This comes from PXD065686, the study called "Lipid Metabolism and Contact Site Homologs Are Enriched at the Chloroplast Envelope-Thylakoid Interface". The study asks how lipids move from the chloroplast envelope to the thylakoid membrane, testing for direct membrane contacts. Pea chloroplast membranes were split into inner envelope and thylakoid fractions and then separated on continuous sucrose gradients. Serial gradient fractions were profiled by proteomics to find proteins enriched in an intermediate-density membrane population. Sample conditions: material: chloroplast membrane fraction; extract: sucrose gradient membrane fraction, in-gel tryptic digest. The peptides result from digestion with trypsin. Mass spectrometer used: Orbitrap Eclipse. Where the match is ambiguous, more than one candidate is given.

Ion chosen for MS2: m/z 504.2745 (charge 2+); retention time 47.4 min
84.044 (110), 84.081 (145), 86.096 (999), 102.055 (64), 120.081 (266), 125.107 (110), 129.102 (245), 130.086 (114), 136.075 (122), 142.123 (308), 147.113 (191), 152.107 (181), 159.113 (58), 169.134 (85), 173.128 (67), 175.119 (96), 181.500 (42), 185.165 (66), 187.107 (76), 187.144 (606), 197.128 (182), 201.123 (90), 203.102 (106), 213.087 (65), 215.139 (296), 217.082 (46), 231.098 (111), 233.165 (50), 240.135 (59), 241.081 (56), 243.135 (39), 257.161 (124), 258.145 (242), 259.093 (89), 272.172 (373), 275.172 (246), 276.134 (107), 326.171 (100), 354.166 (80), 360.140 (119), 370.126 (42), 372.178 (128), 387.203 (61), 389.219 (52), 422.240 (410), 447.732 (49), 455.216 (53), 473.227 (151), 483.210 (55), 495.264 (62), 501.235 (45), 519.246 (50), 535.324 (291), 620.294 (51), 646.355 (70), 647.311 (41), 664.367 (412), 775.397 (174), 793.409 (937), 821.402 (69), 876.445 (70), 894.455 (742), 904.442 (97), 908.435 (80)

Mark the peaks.
147.113 [y1] | 275.172 [y2] | 422.240 [y3] | 535.324 [y4] | 664.367 [y5] | 793.409 [y6] | 894.455 [y7] | 447.732 [y7++] | 215.139 [b2] | 473.227 [b4] | 129.102 [y1-H2O] | 130.086 [y1-NH3] | 257.161 [y2-H2O] | 258.145 [y2-NH3] | 646.355 [y5-H2O] | 775.397 [y6-H2O] | 876.445 [y7-H2O] | 197.128 [b2-H2O] | 326.171 [b3-H2O] | 455.216 [b4-H2O] | 187.144 [a2] | 495.264 [precursor-H2O++] | 203.102 [internal-TE-CO] | 213.087 [internal-TE-H2O] | 231.098 [internal-TE] | 241.081 [internal-EE-H2O] | 243.135 [internal-EL] | 259.093 [internal-EE] | 276.134 [internal-FQ] | 354.166 [internal-EEL-H2O] | 360.140 [internal-TEE] | 372.178 [internal-EEL] | 389.219 [internal-LFQ] | 519.246 [internal-EELF] | 84.044 [immonium E-H2O] | 84.081 [immonium K-NH3] | 86.096 [immonium L/I] | 102.055 [immonium E] | 120.081 [immonium F]

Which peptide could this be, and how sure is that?
LTEELFQK
Chance of being right: 99%